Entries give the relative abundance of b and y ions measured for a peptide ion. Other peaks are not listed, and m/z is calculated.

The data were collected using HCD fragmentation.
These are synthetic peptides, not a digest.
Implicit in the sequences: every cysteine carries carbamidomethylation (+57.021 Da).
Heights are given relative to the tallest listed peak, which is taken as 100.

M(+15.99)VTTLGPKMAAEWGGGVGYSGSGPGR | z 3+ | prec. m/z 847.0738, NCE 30
175.119	8 y1
247.111	13 b2
329.193	8 y3
348.159	3 b3
386.215	7 y4
473.247	4 y5
530.268	22 y6
559.291	2 b11++
617.300	30 y7
623.812	2 b12++
647.302	7 y14++
745.363	3 b14++
780.363	24 y8
802.384	12 b16++
837.385	100 y9
848.381	19 y18++
936.453	13 y10
975.500	3 b9
993.475	14 y11
1046.537	9 b10
1050.496	22 y12
1096.531	10 y23++
1107.518	37 y13
1117.574	4 b11
1147.055	3 y24++
1246.617	14 b12
1293.597	9 y14

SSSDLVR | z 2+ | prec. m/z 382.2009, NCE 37
175.071	29 b2
175.119	81 y1
274.187	32 y2
387.271	100 y3
502.298	42 y4
589.330	66 y5
676.362	18 y6

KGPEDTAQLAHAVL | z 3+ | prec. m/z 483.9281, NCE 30
132.102	47 y1
186.124	1 b2
231.170	4 y2
264.127	1 b5++
312.197	2 y6++
314.650	6 b6++
350.169	4 b7++
376.227	3 y7++
412.219	9 b4
414.198	2 b8++
439.266	12 y4
462.269	1 y9++
470.740	3 b9++
506.259	3 b10++
510.303	17 y5
527.246	23 b5
574.788	68 b11++
610.307	100 b12++
623.388	18 y6
628.294	47 b6
659.841	18 b13++
699.331	37 b7
751.446	15 y7
822.483	2 y8
827.389	20 b8
940.473	3 b9
1011.511	18 b10

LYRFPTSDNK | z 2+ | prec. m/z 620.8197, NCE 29
147.113	54 y1
261.156	100 y2
433.256	25 b3
463.215	7 y4
580.324	7 b4
964.485	6 y8
980.484	45 b8
1094.526	6 b9

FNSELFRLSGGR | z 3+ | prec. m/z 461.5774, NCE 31
175.119	3 y1
232.140	1 y2
262.119	8 b2
289.162	2 y3
323.193	4 y6++
349.151	1 b3
376.194	4 y4
396.727	13 y7++
453.269	32 y8++
489.278	5 y5
517.791	13 y9++
561.307	100 y10++
618.328	67 y11++

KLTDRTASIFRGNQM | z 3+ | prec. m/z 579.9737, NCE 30
150.058	11 y1
242.186	5 b2
358.208	1 b6++
437.243	2 b8++
493.785	2 b9++
605.282	3 y5
640.830	11 y11++
645.370	1 b11++
698.344	7 y12++
730.902	9 b13++
748.867	91 y13++
752.351	7 y6
794.931	9 b14++
805.409	100 y14++
865.435	4 y7
873.479	1 b8
952.467	3 y8
1124.552	2 y10

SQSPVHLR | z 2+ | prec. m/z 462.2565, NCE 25
175.119	6 y1
216.098	71 b2
262.669	1 y4++
288.203	6 y2
303.130	25 b3
311.195	16 y5++
354.711	34 y6++
400.183	1 b4
418.741	3 y7++
425.262	11 y3
499.251	1 b5
524.330	4 y4
621.383	76 y5
636.310	2 b6
708.415	100 y6
749.394	2 b7

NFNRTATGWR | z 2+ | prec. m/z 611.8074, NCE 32
175.119	100 y1
262.119	34 b2
376.162	5 b3
418.220	14 y3
424.230	8 y7++
481.252	8 y8++
519.267	24 y4
524.752	4 b9++
532.263	15 b4
554.786	10 y9++
590.305	72 y5
691.352	52 y6
704.347	12 b6
805.395	19 b7
862.417	40 b8
1048.496	39 b9

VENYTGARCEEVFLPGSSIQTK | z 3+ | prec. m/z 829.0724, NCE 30
147.113	3 y1
229.118	11 b2
248.160	3 y2
343.161	5 b3
376.219	7 y3
409.224	31 y8++
506.225	4 b4
590.756	4 b10++
655.278	20 b11++
663.367	7 y6
704.812	8 b12++
720.389	12 y7
817.441	100 y8
930.525	12 y9
990.496	6 y18++
1077.594	9 y10
1129.050	6 y20++
1180.505	5 b10
1309.548	9 b11
1408.616	9 b12
1555.685	7 b13
1668.769	5 b14